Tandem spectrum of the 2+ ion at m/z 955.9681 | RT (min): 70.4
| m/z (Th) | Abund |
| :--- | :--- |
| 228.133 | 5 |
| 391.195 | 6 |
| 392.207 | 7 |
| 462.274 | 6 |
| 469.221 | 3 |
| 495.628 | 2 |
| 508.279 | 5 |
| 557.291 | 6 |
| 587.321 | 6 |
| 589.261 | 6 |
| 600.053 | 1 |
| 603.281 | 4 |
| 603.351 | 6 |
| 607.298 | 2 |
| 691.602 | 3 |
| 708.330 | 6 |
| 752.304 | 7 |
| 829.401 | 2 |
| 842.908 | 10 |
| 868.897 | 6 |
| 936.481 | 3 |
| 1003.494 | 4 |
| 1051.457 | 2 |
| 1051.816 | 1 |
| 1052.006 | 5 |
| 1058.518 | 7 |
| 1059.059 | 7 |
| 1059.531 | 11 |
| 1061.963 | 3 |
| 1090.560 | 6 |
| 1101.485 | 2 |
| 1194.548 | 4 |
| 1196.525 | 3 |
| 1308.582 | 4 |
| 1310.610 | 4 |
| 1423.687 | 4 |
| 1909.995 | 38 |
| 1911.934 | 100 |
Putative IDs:
1. INYVINEMITNHMYR [99%]
PTMs: none | Formula: C84H131N23O24S2 | Measured neutral mass: 1909.922 Da | Residues whose order the peaks leave open: I1-N2, V4-I5, E7-I9, T10-H12, M13-Y14
Assignments: b2 at 228.133, b3 at 391.195, y3 at 469.221, y4-NH3 at 589.261, b5 at 603.351, b7-NH3 at 829.401, b14++ at 868.897, b9 at 1090.560, y9 at 1194.548, y10 at 1308.582

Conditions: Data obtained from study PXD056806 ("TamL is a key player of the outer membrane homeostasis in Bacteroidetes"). This one is from Flavobacterium johnsoniae. Sample details: medium: CYE medium. Proteins were digested with trypsin. The spectra were recorded on timsTOF Pro.